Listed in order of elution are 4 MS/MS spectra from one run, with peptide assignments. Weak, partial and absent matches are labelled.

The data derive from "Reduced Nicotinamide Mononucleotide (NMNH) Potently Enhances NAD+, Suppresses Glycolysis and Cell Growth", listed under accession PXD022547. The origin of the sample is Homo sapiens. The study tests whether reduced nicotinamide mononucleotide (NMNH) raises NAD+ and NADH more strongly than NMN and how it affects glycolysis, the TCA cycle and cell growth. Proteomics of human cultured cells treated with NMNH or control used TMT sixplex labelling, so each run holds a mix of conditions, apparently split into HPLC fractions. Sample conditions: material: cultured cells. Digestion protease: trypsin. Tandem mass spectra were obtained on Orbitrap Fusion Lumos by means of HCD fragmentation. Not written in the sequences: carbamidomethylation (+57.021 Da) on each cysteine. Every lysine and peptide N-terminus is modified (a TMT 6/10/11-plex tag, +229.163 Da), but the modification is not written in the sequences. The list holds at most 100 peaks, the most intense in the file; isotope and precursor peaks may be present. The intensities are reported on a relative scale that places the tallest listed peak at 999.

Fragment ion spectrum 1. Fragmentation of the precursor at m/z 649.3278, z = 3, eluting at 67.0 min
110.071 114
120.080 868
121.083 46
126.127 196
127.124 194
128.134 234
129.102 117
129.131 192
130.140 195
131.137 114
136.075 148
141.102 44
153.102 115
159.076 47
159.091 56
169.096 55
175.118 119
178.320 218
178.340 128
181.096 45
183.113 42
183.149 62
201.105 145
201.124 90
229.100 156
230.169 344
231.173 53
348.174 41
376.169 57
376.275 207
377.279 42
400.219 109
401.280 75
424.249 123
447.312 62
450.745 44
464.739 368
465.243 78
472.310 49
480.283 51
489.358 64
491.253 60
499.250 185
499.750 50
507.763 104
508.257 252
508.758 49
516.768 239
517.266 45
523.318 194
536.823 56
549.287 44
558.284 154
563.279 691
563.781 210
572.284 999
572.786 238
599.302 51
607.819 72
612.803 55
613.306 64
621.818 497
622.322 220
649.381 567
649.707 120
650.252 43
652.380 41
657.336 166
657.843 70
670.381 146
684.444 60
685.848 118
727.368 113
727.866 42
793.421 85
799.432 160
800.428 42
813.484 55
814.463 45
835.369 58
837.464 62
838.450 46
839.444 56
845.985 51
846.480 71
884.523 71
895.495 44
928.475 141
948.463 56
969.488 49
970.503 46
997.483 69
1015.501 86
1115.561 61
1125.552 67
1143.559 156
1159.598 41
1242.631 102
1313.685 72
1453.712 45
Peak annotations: no assignments
Proposed peptide: not identified
Precursor neutral mass: 1944.962 Da

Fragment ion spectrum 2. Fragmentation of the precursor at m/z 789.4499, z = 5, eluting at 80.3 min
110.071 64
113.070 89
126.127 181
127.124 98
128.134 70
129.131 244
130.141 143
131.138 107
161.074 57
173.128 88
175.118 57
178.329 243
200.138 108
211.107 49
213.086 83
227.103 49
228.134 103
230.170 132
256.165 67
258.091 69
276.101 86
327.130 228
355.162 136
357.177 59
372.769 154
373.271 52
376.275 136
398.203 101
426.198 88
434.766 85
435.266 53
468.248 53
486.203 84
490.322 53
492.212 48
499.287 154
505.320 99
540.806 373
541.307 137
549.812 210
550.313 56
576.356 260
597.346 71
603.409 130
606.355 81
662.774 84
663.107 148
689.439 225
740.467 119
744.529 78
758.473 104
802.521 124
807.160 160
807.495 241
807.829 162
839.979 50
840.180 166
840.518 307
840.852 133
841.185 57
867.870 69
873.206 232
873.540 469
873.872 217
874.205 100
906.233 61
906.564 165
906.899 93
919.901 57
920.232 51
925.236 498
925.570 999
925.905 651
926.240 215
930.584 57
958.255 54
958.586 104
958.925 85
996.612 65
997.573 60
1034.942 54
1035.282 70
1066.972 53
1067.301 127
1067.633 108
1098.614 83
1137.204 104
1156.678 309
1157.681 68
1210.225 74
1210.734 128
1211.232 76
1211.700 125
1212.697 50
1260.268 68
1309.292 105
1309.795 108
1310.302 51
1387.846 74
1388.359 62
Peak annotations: no assignments
Proposed peptide: no reliable match
Precursor neutral mass: 3942.213 Da

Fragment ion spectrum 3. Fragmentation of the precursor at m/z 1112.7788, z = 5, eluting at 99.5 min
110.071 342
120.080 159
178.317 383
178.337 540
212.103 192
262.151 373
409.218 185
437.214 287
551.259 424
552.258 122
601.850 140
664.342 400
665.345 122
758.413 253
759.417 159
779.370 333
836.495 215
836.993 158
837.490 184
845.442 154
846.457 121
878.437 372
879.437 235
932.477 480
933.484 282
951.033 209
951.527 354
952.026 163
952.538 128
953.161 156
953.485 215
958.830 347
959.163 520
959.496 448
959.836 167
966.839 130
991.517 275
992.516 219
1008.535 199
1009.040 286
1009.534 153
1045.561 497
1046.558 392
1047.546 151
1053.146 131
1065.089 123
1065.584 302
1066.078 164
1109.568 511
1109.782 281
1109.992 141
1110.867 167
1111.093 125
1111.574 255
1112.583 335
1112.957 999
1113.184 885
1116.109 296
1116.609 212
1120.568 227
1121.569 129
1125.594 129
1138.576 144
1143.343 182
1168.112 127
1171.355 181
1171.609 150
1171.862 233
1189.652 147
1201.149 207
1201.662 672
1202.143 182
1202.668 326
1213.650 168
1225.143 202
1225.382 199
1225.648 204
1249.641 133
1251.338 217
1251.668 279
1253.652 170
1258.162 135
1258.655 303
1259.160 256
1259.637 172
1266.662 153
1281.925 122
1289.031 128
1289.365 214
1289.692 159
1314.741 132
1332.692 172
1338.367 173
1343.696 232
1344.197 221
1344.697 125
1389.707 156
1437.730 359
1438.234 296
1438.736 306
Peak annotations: no assignments
Proposed peptide: unidentified
Precursor neutral mass: 5558.858 Da

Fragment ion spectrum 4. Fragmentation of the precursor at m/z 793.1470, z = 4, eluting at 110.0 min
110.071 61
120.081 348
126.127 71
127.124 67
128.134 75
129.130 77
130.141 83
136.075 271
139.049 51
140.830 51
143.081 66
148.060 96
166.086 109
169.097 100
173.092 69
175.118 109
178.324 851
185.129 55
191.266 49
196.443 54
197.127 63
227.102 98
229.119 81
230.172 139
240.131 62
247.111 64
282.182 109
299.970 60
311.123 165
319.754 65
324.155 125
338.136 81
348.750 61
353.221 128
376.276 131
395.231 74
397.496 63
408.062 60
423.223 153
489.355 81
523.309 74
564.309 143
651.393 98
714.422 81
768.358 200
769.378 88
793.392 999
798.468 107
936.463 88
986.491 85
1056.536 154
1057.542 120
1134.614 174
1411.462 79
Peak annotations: no assignments
Proposed peptide: no peptide assigned
Precursor neutral mass: 3168.559 Da